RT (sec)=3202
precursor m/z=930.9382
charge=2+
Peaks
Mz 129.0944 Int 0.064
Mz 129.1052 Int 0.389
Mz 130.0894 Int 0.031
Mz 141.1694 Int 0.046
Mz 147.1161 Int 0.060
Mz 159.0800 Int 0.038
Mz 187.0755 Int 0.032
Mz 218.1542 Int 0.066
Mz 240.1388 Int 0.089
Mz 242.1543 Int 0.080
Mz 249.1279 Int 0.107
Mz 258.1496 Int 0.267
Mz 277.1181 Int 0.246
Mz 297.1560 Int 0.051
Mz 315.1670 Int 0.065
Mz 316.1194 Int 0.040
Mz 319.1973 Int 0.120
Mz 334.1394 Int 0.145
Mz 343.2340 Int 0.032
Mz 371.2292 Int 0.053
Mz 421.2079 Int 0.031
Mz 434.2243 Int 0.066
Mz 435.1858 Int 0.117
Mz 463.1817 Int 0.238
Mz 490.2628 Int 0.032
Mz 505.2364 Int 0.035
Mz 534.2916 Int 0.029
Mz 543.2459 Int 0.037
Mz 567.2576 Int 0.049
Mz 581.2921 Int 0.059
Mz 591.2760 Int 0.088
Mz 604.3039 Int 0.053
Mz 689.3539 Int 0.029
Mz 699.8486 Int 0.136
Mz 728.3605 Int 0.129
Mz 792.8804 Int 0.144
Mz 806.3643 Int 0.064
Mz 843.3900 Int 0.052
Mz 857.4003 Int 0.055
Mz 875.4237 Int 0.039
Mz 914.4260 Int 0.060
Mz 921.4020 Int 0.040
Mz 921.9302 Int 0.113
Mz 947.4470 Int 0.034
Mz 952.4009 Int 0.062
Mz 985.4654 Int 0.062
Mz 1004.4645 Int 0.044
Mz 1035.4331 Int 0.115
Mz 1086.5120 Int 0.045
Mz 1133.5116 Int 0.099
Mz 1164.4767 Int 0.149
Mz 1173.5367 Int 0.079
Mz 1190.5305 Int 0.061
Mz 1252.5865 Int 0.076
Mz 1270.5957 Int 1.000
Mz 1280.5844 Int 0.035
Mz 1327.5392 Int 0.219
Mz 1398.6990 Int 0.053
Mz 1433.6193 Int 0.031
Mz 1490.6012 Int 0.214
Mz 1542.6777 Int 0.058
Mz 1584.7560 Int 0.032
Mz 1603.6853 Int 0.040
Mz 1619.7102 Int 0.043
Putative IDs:
* FEGEKPSTAADFFDTAK | almost certain, 99%
Molecular formula: C84H121N19O29
Monoisotopic mass: 1859.8578 Da
Mass error: +2.2 ppm
Share of listed intensity explained: 56%
Cleavages seen: 14 of 16
From protein: Polyamine ABC trasnporter, periplasmic polyamine-binding protein (Pden_2151, A1B3Z9)
Location: 143-159
Residues the ladder does not order: T15-K17
Matched peaks:
  319.1973 y3
  434.2243 y4
  581.2921 y5
  728.3605 y6
  843.3900 y7
  914.4260 y8
  985.4654 y9
  1086.5120 y10
  1173.5367 y11
  1270.5957 y12
  1398.6990 y13
  699.8486 y13^2
  1584.7560 y15
  792.8804 y15^2
  857.4003 y16^2
  277.1181 b2
  334.1394 b3
  463.1817 b4
  591.2760 b5
  947.4470 b9
  1133.5116 b11
  567.2576 b11^2
  1280.5844 b12
  1542.6777 b14
  1252.5865 y12-H2O
  435.1858 a4
  921.9302 p-H2O^2
  297.1560 internal GEK-H2O
  315.1670 internal GEK
Looks chimeric with: TGVIYYENDSDVNESR [z=2] - b4 371.2292, y4 505.2364, b5 534.2916, y5 604.3039, y7 806.3643, y9 1035.4331, y10 1164.4767, y11 1327.5392, y12 1490.6012, y13 1603.6853

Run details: In terms of species, the sample is from Paracoccus denitrificans SD1. Sample conditions: material: cells. Proteins were proteolysed with trypsin. The spectra come from Orbitrap Exploris 480, and fragmentation was by HCD.